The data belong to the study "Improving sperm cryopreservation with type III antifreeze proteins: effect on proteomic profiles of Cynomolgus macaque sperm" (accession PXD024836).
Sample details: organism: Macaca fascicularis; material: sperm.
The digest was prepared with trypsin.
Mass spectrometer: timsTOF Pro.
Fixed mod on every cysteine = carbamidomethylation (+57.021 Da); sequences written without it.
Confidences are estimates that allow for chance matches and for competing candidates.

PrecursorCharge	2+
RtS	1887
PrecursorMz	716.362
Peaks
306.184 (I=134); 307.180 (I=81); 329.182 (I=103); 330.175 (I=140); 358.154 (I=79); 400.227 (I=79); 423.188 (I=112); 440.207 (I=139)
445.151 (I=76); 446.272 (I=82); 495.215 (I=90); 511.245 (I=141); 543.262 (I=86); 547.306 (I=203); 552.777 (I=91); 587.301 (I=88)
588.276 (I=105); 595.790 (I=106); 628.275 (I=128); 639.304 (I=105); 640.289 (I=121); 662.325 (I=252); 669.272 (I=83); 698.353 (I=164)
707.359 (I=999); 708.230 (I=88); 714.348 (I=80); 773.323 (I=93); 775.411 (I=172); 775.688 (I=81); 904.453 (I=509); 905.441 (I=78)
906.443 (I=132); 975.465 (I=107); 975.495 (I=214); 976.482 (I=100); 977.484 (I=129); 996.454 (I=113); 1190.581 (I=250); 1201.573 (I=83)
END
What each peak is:
547.306	y5
662.325	y6
775.411	y7
904.453	y8
975.495	y9
1190.581	y11
595.790	y11++
329.182	b3
543.262	y10-H2O++
440.207	b4-NH3
511.245	b5-NH3
639.304	b6-H2O
640.289	b6-NH3
996.454	b9-H2O
707.359	precursor-H2O++
Best hit: QLSQAELDELASK
ID confidence: 0.99
Modified residues: none
Share of listed intensity explained: 58%
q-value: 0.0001
Observed mass: 1430.709 Da